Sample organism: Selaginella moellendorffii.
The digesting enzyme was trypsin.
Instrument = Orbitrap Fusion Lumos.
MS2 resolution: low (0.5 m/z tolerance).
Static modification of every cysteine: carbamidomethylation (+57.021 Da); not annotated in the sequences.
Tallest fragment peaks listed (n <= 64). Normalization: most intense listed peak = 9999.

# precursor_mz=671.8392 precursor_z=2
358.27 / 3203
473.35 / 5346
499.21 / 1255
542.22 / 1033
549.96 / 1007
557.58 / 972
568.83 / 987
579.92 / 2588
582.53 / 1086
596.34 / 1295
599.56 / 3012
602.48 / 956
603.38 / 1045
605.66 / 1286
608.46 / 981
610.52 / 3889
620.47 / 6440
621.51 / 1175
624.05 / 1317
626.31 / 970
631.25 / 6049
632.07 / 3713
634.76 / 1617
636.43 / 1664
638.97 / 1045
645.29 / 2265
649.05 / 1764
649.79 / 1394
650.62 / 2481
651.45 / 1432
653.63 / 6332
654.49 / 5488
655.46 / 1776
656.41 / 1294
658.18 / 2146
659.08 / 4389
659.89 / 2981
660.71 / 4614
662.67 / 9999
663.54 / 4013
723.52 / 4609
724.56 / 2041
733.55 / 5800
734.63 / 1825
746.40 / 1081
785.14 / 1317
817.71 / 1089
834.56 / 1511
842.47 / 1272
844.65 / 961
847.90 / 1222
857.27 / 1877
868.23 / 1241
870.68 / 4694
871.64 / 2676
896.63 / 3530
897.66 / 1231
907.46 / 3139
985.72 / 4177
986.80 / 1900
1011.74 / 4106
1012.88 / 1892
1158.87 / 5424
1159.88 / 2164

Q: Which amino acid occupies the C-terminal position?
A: Lysine, written K.

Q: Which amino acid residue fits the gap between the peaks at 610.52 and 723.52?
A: Measured gap 113.00 versus residue mass 113.08: a match to leucine or isoleucine (L/I).

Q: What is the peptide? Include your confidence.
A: ALFDYIFDPNK (confident)

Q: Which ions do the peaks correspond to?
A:
y3: 358.27
y4: 473.35
y5: 620.47
y6: 733.55
y7: 896.63
y8: 1011.74
y9: 1158.87
y9 2+: 579.92
b5: 610.52
b6: 723.52
b7: 870.68
b8: 985.72
y5-H2O: 602.48
p-H2O 2+: 662.67
y5 13C: 621.51
b6 13C: 724.56
y6 13C: 734.63
b7 13C: 871.64
y7 13C: 897.66
b8 13C: 986.80
y8 13C: 1012.88
y9 13C: 1159.88

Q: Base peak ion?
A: m/z 662.67 is p-H2O 2+: the whole peptide after loss of water.

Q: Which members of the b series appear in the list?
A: b5, b6, b7 and b8.

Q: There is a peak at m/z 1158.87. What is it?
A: Identity of m/z 1158.87: y9 - the last 9 residues (FDYIFDPNK), charge 1+.